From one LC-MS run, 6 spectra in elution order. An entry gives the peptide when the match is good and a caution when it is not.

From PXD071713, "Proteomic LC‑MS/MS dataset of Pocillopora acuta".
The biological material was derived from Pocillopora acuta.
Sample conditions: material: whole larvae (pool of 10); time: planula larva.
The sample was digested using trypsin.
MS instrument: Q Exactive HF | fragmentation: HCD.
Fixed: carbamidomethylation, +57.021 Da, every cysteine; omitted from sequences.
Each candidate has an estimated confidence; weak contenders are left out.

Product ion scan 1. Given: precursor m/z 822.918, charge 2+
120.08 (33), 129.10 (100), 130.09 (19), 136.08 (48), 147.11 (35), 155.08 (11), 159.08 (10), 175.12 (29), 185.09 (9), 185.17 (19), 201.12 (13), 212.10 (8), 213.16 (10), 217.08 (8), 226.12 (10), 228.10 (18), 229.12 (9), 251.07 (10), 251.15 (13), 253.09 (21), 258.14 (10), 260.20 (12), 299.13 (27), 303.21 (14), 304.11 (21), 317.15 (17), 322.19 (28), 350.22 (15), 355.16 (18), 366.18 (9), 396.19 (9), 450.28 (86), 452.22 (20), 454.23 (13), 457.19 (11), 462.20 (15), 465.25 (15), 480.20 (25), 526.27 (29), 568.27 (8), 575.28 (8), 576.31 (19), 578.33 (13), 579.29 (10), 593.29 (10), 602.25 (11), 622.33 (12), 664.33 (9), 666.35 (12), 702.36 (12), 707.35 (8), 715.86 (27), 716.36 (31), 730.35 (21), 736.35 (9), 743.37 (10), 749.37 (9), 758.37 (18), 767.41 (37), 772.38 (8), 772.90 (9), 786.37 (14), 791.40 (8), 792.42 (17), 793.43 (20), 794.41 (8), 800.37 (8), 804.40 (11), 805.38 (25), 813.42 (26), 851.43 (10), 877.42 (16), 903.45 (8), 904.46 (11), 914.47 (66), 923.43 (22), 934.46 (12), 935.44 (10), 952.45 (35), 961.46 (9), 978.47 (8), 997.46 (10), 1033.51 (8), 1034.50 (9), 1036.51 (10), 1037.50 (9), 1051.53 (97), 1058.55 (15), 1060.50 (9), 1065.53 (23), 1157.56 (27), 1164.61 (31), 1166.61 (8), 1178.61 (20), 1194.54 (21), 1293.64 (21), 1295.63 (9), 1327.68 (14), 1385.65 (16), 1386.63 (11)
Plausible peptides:
1. ASSAYIHFTTDFRK selected as M+1 (prob. 99%)
Modified residues: none
Peaks accounted for:
* 120.08 = imm. F
* 129.10 = y1-H2O+
* 130.09 = y1-NH3+
* 136.08 = imm. Y
* 147.11 = y1+
* 159.08 = b2+
* 217.08 = internal TD
* 228.10 = b3-H2O+
* 251.15 = internal IH
* 299.13 = b4-H2O+
* 303.21 = y2+
* 317.15 = b4+
* 450.28 = y3+
* 452.22 = a5+
* 462.20 = b5-H2O+
* 480.20 = b5+
* 526.27 = y8++
* 575.28 = b6-H2O+
* 593.29 = b6+
* 664.33 = y10++
* 666.35 = y5+
* 702.36 = a7+
* 730.35 = b7+
* 743.37 = y12++
* 749.37 = b13++
* 767.41 = y6+
* 813.42 = parent-H2O++
* 877.42 = b8+
* 914.47 = y7+
* 978.47 = b9+
* 1033.51 = y8-H2O+
* 1034.50 = y8-NH3+
* 1051.53 = y8+
* 1164.61 = y9+
* 1194.54 = b11+
* 1327.68 = y10+

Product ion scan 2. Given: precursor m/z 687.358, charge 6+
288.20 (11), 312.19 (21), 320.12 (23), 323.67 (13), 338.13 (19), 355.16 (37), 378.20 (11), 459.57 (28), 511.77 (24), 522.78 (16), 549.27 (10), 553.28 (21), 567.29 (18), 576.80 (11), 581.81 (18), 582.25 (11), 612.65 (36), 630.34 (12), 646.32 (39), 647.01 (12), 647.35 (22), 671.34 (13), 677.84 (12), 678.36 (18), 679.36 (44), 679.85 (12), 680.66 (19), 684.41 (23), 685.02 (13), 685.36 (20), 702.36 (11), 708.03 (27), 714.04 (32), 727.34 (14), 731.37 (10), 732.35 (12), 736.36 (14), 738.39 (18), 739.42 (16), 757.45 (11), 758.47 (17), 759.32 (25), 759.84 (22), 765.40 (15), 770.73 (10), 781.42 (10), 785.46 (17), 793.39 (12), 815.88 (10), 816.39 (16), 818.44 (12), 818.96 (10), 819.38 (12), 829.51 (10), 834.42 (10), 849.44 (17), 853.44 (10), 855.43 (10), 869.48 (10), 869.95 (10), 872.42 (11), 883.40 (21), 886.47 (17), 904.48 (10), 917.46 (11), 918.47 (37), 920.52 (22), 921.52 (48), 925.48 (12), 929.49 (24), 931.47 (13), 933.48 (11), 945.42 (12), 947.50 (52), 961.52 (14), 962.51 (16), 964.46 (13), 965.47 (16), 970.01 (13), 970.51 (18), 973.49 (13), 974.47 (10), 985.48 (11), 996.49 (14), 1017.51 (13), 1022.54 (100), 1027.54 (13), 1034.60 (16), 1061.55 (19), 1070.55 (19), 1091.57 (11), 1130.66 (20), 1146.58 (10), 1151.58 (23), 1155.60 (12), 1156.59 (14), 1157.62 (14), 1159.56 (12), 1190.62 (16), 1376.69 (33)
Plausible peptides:
1. RPNSTKEEPLKLEITSDNSLGVSFVPQEPGEHQISVR selected as M+1 (prob. 80%)
2. RPN[Deamidated]STKEEPLKLEITSDNSLGVSFVPQEPGEHQISVR (prob. 5%)
A deamidated peptide is hard to tell from a heavier isotope of the unmodified one.
Peaks accounted for for the first candidate:
* 355.16 = internal PQE
* 459.57 = y12+++
* 511.77 = y9++
* 567.29 = y10-H2O++
* 576.80 = b10++
* 647.01 = b17+++
* 679.85 = y12-H2O++
* 685.02 = b18+++
* 685.36 = b18+++ iso1
* 714.04 = b19+++
* 738.39 = y13++
* 739.42 = y6+
* 770.73 = b21+++
* 855.43 = y15++
* 925.48 = y8+
* 933.48 = y17++
* 970.01 = b17++
* 970.51 = b17++ iso1
* 1022.54 = y9+
* 1061.55 = b19-H2O++
* 1070.55 = b19++
* 1146.58 = b21-H2O++
* 1151.58 = y10+
* 1155.60 = b21++
* 1376.69 = y12+

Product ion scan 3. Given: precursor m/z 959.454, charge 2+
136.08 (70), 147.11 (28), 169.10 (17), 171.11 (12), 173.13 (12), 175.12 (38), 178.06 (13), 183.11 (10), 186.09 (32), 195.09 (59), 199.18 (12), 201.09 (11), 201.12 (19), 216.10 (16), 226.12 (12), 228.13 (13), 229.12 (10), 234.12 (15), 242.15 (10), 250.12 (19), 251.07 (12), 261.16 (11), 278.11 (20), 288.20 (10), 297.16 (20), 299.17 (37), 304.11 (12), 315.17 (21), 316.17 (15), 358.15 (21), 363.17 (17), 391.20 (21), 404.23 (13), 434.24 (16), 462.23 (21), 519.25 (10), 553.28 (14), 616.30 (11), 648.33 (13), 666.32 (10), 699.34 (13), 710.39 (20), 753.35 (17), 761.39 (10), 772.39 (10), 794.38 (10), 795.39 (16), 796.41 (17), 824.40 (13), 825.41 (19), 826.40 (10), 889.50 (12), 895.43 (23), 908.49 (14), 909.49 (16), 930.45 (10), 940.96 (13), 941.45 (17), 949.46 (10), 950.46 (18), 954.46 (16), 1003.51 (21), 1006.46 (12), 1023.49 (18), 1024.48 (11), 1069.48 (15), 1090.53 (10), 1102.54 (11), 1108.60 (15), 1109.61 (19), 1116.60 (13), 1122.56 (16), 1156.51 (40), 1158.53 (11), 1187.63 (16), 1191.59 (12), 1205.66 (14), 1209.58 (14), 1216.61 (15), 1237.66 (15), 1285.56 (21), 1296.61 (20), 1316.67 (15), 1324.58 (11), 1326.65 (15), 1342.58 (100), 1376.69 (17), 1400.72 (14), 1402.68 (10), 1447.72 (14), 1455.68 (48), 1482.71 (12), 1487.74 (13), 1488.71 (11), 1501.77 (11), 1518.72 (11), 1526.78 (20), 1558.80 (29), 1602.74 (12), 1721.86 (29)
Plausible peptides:
1. VTNFLGESDEDTFSVTR selected as M+1 (prob. 99%)
Modified residues: none
Peaks accounted for:
* 173.13 = a2+
* 175.12 = y1+
* 183.11 = b2-H2O+
* 201.12 = b2+
* 297.16 = b3-H2O+
* 315.17 = b3+
* 363.17 = internal TNF
* 434.24 = a4+
* 462.23 = b4+
* 710.39 = y6+
* 761.39 = b7+
* 825.41 = y7+
* 954.46 = y8+
* 1069.48 = y9+
* 1156.51 = y10+
* 1285.56 = y11+
* 1324.58 = y12-H2O+
* 1342.58 = y12+
* 1455.68 = y13+
* 1602.74 = y14+

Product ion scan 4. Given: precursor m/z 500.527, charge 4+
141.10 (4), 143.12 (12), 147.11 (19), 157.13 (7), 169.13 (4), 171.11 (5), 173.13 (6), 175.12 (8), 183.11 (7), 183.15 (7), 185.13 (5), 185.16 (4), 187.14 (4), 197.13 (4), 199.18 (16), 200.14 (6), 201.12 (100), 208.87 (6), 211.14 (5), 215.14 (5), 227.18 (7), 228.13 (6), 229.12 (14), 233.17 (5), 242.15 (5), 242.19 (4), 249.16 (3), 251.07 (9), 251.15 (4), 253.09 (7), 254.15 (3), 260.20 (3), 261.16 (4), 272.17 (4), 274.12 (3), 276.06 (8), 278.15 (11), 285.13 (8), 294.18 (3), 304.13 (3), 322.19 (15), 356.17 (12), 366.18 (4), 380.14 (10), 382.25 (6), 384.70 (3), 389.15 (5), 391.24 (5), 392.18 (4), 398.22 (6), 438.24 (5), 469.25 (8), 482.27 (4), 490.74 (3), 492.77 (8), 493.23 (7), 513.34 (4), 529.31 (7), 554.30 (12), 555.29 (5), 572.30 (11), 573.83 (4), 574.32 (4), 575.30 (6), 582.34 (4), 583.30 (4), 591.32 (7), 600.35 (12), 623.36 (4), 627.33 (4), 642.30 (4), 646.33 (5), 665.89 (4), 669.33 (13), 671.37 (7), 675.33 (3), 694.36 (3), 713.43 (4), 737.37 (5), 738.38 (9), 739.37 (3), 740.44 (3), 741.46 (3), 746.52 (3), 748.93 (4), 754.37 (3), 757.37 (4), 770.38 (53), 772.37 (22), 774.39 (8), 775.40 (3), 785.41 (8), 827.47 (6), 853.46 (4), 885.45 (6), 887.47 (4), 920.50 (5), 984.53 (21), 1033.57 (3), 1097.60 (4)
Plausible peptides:
1. LCDLGTIKIPLQAHFGSK selected as M+1 (prob. 90%)
Modified residues: only the fixed ones
Peaks accounted for:
* 147.11 = y1+
* 274.12 = b2+
* 389.15 = b3+
* 438.24 = y4+
* 492.77 = y9++
* 575.30 = y5+
* 642.30 = b6-H2O+
* 646.33 = y6+
* 748.93 = y14++
* 757.37 = y7-NH3+
* 774.39 = y7+
* 887.47 = y8+
* 984.53 = y9+
* 1097.60 = y10+

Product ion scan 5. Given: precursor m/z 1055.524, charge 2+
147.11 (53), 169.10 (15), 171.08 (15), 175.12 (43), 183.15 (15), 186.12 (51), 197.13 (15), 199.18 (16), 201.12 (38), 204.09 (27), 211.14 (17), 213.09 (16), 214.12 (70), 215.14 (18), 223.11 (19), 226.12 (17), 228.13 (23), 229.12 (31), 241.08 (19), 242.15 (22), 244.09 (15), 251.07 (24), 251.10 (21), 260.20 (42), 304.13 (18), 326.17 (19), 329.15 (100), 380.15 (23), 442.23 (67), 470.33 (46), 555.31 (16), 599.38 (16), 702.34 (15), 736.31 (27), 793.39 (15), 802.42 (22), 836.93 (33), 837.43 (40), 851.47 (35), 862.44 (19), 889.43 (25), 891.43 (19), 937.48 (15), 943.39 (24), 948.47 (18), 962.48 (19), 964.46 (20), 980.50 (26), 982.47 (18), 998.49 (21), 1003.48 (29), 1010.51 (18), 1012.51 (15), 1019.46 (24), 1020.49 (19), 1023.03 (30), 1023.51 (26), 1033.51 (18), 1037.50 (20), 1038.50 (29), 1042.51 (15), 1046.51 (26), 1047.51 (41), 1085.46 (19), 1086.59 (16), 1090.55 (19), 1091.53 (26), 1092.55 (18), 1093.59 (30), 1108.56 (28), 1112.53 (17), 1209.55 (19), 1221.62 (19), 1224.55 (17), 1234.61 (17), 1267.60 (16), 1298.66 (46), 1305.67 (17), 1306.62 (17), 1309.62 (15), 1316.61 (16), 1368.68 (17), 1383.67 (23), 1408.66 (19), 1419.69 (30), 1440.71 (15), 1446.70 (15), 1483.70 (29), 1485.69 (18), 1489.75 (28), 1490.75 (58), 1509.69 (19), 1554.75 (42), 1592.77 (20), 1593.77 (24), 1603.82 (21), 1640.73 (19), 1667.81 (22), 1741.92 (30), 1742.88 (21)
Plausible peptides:
1. NVDLLADM[Oxidation]IQEHDEPILK selected as M+1 (prob. 99%)
Modified residues: oxidation on M8
Peaks accounted for:
* 147.11 = y1+
* 186.12 = a2+
* 214.12 = b2+
* 260.20 = y2+
* 329.15 = b3+
* 442.23 = b4+
* 470.33 = y4+
* 555.31 = b5+
* 599.38 = y5+
* 851.47 = y7+
* 948.47 = y16++
* 980.50 = y8+
* 1023.03 = parent-CH4SO++
* 1046.51 = parent-NH3++
* 1090.55 = y9-H2O+
* 1091.53 = y9-NH3+
* 1108.56 = y9+
* 1112.53 = b10-NH3+
* 1368.68 = y11+
* 1483.70 = y12+
* 1490.75 = y13-CH4SO+
* 1554.75 = y13+
* 1667.81 = y14+

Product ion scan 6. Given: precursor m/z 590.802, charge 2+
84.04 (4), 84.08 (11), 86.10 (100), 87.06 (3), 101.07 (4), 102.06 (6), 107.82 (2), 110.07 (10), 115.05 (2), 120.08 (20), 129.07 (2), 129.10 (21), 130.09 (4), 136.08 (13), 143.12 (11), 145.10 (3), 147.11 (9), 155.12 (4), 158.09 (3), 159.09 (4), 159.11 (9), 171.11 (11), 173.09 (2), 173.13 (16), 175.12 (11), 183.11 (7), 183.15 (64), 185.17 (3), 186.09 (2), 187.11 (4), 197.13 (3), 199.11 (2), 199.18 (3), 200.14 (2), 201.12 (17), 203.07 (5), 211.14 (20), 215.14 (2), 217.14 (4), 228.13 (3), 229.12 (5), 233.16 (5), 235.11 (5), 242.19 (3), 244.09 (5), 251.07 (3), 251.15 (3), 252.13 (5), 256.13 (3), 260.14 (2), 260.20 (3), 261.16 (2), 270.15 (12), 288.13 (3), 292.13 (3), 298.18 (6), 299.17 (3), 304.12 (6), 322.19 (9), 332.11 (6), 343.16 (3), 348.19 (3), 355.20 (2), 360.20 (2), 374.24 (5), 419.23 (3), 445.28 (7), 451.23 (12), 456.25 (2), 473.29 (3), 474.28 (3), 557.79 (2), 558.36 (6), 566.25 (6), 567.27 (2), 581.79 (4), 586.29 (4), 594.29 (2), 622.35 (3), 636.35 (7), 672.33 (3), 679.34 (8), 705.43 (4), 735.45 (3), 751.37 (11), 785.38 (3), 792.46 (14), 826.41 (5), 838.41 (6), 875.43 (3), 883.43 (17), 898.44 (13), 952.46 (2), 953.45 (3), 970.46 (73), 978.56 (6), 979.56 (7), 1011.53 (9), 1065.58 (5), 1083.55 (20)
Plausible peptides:
1. PLSGFIDEFR (prob. 99%)
Modified residues: none
Peaks accounted for:
* 84.04 = imm. E-H2O
* 86.10 = imm. L/I
* 102.06 = imm. E
* 120.08 = imm. F
* 158.09 = y1-NH3+
* 173.13 = internal LS-CO
* 175.12 = y1+
* 183.11 = internal LS-H2O
* 183.15 = a2+
* 201.12 = internal LS
* 211.14 = b2+
* 229.12 = internal ID
* 233.16 = internal FI-CO
* 261.16 = internal FI
* 292.13 = internal SGF
* 298.18 = b3+
* 322.19 = y2+
* 355.20 = b4+
* 451.23 = y3+
* 566.25 = y4+
* 581.79 = parent-H2O++
* 679.34 = y5+
* 826.41 = y6+
* 883.43 = y7+
* 952.46 = y8-H2O+
* 970.46 = y8+
* 1083.55 = y9+